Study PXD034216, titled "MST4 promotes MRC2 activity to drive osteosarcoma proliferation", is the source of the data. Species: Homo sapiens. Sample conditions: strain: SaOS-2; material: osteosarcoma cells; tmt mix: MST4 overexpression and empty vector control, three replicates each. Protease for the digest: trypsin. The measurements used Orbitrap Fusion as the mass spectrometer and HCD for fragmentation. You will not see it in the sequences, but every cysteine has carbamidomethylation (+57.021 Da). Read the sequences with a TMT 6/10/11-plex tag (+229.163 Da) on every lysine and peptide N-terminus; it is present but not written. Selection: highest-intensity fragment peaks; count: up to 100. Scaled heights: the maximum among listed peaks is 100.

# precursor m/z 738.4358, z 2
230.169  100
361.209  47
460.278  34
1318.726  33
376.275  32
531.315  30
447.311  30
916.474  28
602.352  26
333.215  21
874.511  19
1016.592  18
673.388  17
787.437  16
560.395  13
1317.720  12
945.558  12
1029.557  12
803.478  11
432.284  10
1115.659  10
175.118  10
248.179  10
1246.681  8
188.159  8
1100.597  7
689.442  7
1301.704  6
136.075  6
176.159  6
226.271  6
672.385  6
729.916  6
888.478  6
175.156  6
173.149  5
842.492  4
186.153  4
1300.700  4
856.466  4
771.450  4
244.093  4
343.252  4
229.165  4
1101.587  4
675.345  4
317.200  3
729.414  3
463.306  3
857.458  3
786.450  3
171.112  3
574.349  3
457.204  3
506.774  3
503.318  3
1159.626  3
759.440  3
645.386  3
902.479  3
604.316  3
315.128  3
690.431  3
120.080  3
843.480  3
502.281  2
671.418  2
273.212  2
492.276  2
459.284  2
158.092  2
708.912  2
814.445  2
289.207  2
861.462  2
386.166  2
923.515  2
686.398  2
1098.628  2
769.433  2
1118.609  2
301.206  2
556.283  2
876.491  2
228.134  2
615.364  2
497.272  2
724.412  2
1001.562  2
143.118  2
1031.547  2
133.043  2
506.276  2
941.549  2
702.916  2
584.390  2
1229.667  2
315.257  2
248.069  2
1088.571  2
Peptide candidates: {"MVAAANEIAK": "99%"}
Formula: C59[13C]8H116N14[15N]2O18S
Monoisotopic mass: 1474.8583 Da
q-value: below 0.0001
Source protein: MAP7 domain-containing protein 3 (MAP7D3, Q8IWC1)
Measured neutral mass: 1474.857 Da
Stretches of unproven order: none
Ion assignments:
ion	m/z
cleaved tag	230.169
b1	361.209
b2	460.278
y1	376.275
b3	531.315
y2	447.311
b7	916.474
b4	602.352
a1	333.215
y6	874.511
y8	1016.592
b5	673.388
b6	787.437
y3	560.395
y7	945.558
b8	1029.557
y5	803.478
a2	432.284
y9	1115.659
b9	1100.597
y4	689.442
precursor-NH3^2+	729.916
a7	888.478
int. NE	244.093
y5-NH3	786.450
int. VA	171.112
a3	503.318
a6	759.440
int. ANE	315.128
int. AANE	386.166
y9-NH3	1098.628
a8	1001.562
int. VA-CO	143.118